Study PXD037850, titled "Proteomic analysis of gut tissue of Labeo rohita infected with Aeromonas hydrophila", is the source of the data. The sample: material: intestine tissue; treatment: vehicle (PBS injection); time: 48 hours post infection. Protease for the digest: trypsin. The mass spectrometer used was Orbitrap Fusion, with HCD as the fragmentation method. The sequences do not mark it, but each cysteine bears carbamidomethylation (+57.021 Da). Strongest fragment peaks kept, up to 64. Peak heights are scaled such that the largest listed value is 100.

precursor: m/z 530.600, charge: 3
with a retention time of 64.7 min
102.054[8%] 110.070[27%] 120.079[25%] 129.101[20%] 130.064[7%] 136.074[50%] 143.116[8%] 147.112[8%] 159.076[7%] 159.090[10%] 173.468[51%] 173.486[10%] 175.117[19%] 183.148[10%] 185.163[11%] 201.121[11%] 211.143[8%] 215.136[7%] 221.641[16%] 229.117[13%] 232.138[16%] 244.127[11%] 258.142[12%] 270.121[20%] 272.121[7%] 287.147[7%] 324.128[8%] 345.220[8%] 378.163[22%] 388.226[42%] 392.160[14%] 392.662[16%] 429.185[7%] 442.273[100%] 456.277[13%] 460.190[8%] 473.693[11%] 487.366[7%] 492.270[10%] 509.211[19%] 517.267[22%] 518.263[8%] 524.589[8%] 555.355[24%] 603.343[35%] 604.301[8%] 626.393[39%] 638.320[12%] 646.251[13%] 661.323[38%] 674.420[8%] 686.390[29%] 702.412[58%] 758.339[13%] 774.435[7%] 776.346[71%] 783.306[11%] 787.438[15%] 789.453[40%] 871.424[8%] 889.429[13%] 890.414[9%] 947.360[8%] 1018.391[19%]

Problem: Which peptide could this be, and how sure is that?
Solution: QWYEGHYAIPLGR
How sure: confident, 99%

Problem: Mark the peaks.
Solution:
mz,ion
175.12,y1
232.14,y2
345.22,y3
442.27,y4
221.64,y4^2
555.36,y5
626.39,y6
789.45,y7
492.27,y9^2
638.32,y11^2
460.19,b3-H2O
646.25,b5-H2O
783.31,b6-H2O
392.16,b6-H2O^2
947.36,b7-NH3
473.69,b7-H2O^2
1018.39,b8-NH3
509.21,b8-H2O^2
287.15,a2
524.59,precursor-H2O^3
183.15,internal IP-CO
211.14,internal IP
324.13,internal EGH
429.19,internal GHYA
102.05,immonium E
110.07,immonium H
136.07,immonium Y
159.09,immonium W
Likely interfering peptide: KDIVFVIDGSEGVGR [z=3] - b2 244.13, y4 388.23, b4 456.28, y5 517.27, b5 603.34, y6 604.30, y7 661.32, b6 702.41, y8 776.35, y9 889.43